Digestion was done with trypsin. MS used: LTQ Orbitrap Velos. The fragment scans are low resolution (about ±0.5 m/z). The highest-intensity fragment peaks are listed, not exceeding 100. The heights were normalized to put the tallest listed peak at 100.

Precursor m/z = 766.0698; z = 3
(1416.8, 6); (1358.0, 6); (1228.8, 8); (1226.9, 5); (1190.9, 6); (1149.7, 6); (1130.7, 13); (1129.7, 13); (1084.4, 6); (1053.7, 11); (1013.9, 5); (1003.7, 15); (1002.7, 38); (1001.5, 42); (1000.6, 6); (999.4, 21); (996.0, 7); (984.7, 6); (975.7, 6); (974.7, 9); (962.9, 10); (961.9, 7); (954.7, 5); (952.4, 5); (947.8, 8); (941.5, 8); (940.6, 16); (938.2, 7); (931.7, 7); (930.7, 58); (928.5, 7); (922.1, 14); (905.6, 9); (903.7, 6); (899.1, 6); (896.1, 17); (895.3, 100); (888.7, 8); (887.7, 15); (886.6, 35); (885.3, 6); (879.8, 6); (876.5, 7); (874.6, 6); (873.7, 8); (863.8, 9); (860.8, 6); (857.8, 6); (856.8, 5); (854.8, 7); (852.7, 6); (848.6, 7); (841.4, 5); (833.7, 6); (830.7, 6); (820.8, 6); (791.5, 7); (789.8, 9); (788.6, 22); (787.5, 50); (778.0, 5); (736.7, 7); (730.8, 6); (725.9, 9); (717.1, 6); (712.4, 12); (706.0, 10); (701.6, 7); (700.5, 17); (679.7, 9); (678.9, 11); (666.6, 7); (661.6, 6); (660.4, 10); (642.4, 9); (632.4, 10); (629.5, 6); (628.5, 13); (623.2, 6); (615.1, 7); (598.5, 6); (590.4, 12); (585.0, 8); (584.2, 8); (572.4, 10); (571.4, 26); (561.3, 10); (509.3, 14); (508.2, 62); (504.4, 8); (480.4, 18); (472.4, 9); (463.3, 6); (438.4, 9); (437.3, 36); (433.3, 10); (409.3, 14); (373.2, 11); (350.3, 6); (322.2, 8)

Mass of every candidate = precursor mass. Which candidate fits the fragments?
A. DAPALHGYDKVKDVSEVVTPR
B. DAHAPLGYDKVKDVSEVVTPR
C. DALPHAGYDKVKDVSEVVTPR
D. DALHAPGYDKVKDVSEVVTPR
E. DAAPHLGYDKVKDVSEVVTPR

Answer: D (DALHAPGYDKVKDVSEVVTPR).

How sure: confident, 99%
Matched peaks: 373.2 (y3); 409.3 (a4); 437.3 (b4); 438.4 (b4 M+1); 472.4 (y4); 480.4 (a5); 508.2 (b5); 509.3 (b5 M+1); 571.4 (y5); 572.4 (y5 M+1); 678.9 (y12++); 700.5 (y6); 701.6 (y6 M+1); 706.0 (b13++); 736.7 (y13++); 787.5 (y7); 788.6 (y7 M+1); 863.8 (b16++); 886.6 (y8); 887.7 (y8 M+1); 895.3 (y16++); 930.7 (y17++); 940.6 (b9); 941.5 (b9 M+1); 962.9 (b18++); 999.4 (y18++); 1001.5 (y9); 1129.7 (y10); 1228.8 (y11)